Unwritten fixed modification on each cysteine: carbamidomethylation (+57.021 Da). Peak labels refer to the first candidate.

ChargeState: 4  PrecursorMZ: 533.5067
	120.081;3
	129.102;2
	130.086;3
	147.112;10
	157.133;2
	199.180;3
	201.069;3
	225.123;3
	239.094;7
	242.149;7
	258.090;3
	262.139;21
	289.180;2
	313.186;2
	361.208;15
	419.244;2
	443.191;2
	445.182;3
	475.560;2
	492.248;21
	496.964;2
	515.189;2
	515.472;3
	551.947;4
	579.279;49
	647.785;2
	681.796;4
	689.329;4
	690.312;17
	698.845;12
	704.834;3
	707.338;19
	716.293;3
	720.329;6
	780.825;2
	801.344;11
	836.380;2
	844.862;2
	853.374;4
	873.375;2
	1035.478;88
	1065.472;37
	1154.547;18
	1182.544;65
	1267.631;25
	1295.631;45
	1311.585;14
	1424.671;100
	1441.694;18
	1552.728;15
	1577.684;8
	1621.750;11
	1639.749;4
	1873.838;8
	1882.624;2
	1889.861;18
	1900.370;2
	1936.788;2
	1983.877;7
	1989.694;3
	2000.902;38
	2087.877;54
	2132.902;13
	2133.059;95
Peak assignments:
ion	m/z
imm F	120.081
y1-18	129.102
y1-17	130.086
y1	147.112
b2-17	225.123
b2	242.149
y2	262.139
b3	313.186
y3	361.208
y4	492.248
y5	579.279
y11^2	681.796
y6-18	689.329
y6-17	690.312
y6	707.338
y13-17^2	780.825
y7	836.380
y14-17^2	844.862
y14^2	853.374
b9	1035.478
a10	1154.547
b10	1182.544
a11	1267.631
b11	1295.631
b12	1424.671
b13	1552.728
y13	1577.684
b14-18	1621.750
b14	1639.749
y16	1889.861
y17-17	2000.902
Call: LQALQSQVEFLEQSMVDK and a calcium ion in place of two protons (+37.947 Da), position not fixed by the fragments - 0.90
Source protein: Unconventional myosin-XVIIIa (MYO18A, Q92614) | Position in protein: 1797-1814 | Precursor neutral mass: 2129.998 Da

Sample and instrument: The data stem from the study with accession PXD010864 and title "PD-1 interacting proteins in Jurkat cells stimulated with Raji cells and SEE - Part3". The origin of the sample is Homo sapiens. Experimental condition: strain: Jurkat T cells with Raji B cells; material: cell lysate; extract: Strep-Tactin affinity purification of PD-1 complexes. The digest was prepared with trypsin. The data come from Orbitrap Fusion Lumos. The software merged each recognised isotope cluster into one peak at charge 1.